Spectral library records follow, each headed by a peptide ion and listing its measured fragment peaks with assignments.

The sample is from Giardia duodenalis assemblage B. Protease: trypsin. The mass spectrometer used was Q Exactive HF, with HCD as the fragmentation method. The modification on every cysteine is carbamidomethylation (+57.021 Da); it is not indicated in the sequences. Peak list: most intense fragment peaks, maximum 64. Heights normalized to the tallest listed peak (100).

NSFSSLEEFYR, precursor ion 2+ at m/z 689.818
101.071 (5) / 104.053 (6) / 110.072 (11) / 115.050 (7) / 120.081 (100) [F immonium] / 120.091 (4) / 129.066 (9) / 129.102 (20) /
133.043 (3) / 136.076 (15) [Y immonium] / 147.113 (6) / 156.077 (4) / 157.061 (22) / 157.134 (4) / 159.091 (4) / 171.113 (4) /
173.129 (4) [internal SL-CO] / 174.087 (41) [a2] / 175.119 (26) [y1] / 184.072 (8) [b2-H2O] / 185.128 (4) / 201.123 (5) [internal SL] / 202.082 (51) [b2] / 207.112 (21) [internal SF-CO] /
215.140 (4) / 235.107 (12) [internal SF] / 272.103 (7) / 274.120 (4) / 286.117 (4) / 292.130 (4) / 302.314 (4) / 302.354 (4) /
303.145 (6) / 304.129 (14) [internal SFS-H2O] / 313.129 (7) / 314.113 (7) / 321.155 (6) [a3] / 322.141 (4) [internal SFS] / 331.140 (16) [b3-H2O] / 332.123 (10) [b3-NH3] /
338.183 (11) [y2] / 349.150 (30) [b3] / 401.149 (3) / 418.170 (4) [b4-H2O] / 419.157 (4) [b4-NH3] / 436.180 (4) [b4] / 470.166 (4) / 485.251 (15) [y3] /
486.248 (4) / 488.180 (4) / 614.293 (25) [y4] / 725.311 (4) / 743.335 (43) [y5] / 856.418 (24) [y6] / 943.451 (50) [y7] / 953.564 (8) /
988.503 (4) / 994.456 (6) / 1012.471 (7) [y8-H2O] / 1024.582 (4) / 1030.482 (92) [y8] / 1137.668 (4) / 1177.548 (36) [y9] / 1274.560 (6)
Assignment confidence: secure